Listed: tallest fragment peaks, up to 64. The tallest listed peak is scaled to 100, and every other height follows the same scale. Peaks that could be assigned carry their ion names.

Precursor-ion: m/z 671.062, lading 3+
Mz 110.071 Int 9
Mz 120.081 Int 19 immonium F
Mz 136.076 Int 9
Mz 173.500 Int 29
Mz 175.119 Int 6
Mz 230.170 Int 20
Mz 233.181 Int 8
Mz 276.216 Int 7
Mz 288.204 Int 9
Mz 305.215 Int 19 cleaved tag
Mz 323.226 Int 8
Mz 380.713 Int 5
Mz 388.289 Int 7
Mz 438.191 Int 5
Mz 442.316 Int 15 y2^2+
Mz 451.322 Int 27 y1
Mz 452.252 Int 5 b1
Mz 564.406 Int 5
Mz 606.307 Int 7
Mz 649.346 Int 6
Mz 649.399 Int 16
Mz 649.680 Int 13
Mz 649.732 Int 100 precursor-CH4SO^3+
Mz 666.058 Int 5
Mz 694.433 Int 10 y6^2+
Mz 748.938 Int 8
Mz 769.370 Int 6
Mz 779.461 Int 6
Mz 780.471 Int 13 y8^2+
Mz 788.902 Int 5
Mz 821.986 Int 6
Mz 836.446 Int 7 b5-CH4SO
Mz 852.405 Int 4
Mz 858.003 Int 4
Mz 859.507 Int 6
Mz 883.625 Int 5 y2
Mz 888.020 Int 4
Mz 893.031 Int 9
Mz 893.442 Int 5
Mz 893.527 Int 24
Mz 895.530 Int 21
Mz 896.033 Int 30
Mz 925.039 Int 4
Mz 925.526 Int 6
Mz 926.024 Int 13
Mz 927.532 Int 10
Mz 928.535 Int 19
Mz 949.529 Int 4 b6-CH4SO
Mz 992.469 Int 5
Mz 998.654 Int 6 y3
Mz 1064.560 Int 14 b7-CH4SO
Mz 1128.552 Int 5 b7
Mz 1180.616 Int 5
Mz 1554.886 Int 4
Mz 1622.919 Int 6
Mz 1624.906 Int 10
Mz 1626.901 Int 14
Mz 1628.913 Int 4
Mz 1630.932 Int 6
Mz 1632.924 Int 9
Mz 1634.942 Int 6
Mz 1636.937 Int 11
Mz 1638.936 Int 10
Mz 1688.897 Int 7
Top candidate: (tmtpro)-M(ox)ATFEIDK(tmtpro)K(tmtpro) - 90%
Chemical formula: C72[13C]21H154N14[15N]6O25S | Calculated mass: 2010.1641 Da | Intensity explained: 35% | Backbone bonds with an ion: 5 of 8 | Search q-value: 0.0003 | Protein match: Insulin-degrading enzyme (Ide, Q9JHR7) | Residues: 649-657 | Organism: Mus musculus | Residues whose order the peaks leave open: A2-T3, F4-I6

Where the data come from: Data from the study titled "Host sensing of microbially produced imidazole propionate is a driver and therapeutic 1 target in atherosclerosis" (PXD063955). This sample is of Mus musculus origin. For digestion, trypsin was used. Tandem mass spectra were obtained on Orbitrap Fusion by means of HCD fragmentation.